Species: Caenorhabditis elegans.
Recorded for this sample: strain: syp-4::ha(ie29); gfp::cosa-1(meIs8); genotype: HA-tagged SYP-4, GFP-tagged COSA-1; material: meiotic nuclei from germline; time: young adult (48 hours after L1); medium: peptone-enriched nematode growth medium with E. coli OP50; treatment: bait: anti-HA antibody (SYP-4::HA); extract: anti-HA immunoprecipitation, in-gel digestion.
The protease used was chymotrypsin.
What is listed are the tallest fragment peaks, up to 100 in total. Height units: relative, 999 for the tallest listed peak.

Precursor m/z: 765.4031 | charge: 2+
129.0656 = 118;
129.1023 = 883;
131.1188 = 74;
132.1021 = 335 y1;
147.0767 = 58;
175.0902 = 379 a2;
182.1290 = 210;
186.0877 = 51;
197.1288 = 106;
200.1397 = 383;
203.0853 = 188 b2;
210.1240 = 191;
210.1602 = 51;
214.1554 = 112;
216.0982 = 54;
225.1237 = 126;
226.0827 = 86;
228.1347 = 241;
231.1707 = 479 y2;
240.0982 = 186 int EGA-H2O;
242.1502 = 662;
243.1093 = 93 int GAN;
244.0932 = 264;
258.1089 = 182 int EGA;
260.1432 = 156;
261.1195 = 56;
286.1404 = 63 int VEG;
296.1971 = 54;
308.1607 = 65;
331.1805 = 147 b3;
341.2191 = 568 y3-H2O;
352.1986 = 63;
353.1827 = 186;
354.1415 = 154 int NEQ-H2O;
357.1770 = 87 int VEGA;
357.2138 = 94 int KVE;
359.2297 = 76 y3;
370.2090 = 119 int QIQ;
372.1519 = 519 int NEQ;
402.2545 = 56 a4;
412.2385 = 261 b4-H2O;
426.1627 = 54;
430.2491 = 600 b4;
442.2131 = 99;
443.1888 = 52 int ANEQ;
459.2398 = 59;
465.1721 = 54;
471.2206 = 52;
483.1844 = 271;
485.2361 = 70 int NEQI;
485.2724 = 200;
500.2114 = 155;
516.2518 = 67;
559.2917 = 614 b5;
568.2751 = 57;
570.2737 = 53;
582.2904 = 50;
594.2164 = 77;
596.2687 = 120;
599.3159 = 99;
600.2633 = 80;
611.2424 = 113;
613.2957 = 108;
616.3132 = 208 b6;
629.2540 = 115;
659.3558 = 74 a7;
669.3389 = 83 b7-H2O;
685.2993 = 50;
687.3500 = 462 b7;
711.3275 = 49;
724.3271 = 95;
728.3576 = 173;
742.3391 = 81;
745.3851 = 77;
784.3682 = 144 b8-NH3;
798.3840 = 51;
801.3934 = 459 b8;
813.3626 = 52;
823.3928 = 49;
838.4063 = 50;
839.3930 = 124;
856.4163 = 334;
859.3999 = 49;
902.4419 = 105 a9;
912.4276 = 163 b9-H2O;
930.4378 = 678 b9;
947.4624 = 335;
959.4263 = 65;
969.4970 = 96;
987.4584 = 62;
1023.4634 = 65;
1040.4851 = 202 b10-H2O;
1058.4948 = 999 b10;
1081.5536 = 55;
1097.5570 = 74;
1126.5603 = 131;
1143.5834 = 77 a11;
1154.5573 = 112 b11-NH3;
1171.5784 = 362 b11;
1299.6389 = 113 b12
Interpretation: AMKVEGANEQIQVL
P(correct): 0.99
Close rivals: -
Theoretical neutral mass: 1528.7919 Da; Precursor mass error: -0.2 ppm; Explained intensity: 54%; Cleavages seen: 12 of 13; Stretches of unproven order: A1-M2